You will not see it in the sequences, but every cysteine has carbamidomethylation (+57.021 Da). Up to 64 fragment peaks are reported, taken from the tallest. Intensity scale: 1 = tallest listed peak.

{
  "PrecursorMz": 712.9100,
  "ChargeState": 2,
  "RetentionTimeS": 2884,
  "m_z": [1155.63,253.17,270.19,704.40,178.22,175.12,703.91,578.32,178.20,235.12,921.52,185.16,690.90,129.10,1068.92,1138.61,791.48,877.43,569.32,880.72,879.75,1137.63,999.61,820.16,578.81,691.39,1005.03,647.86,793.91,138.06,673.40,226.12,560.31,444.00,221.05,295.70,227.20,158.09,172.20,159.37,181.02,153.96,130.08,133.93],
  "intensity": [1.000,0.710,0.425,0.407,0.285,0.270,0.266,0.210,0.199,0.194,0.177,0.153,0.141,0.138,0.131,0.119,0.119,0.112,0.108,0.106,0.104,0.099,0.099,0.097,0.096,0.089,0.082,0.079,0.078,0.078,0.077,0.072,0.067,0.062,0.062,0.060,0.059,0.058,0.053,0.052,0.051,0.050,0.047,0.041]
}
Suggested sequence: IRPHTFAGLSGLR, 0.90
Modified residues: none; Theoretical neutral mass: 1423.8048 Da; Intensity explained: 61%; Backbone bonds with an ion: 5 of 12; Precursor neutral mass: 1423.805 Da; Order not shown by the fragments: I1-R2, P3-H4, T5-F6, A7-G11
Marked peaks:
1155.63	y11
253.17	b2-NH3
270.19	b2
704.40	precursor-NH3++
175.12	y1
703.91	precursor-H2O++
578.32	y11++
235.12	PH internal
921.52	y9
1138.61	y11-NH3
569.32	b11++
1137.63	b11
647.86	y12-NH3++
673.40	y7
560.31	b11-H2O++
158.09	y1-NH3

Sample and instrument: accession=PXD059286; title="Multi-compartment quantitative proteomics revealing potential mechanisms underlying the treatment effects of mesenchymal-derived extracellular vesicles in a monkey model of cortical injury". The specimen is from Macaca mulatta. The sample: material: depleted plasma; health: cortical injury of primary motor cortex; time: 14 days after injury (before second infusion). Proteins were proteolysed with trypsin. Measured on Orbitrap Fusion Lumos (HCD).